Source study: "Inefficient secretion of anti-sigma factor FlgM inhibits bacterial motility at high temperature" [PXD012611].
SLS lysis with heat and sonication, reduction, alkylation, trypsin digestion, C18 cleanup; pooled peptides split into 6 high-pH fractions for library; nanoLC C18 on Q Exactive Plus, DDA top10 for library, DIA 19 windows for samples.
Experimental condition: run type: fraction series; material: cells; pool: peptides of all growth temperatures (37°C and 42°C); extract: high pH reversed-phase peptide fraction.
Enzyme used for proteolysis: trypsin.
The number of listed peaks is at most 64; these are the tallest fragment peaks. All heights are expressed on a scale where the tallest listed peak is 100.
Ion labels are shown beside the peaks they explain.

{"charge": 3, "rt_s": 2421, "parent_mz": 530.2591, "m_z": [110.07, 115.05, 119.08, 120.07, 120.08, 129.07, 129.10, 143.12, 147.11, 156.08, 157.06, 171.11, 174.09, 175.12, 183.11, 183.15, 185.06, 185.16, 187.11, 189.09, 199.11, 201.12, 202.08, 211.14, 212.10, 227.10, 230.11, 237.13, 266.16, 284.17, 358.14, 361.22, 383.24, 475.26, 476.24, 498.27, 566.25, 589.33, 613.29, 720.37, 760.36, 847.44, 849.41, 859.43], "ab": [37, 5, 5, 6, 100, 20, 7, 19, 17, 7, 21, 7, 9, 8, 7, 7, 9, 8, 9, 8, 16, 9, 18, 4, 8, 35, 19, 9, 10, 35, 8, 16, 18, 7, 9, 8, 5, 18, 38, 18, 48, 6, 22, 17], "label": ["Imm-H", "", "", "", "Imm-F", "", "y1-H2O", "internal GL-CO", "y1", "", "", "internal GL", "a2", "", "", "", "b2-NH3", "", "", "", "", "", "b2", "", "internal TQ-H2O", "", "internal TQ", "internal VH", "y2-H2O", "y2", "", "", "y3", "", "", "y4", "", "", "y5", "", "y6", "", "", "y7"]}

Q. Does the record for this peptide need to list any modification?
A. Yes, it is modified: deamidation on N10.

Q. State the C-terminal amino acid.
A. That is lysine (K).

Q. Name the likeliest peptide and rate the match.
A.
1) NSEGLTQVFN(deam)DVHK, 0.99

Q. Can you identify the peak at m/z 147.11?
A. m/z 147.11 is identified as y1, representing the last residue (K), charge 1+.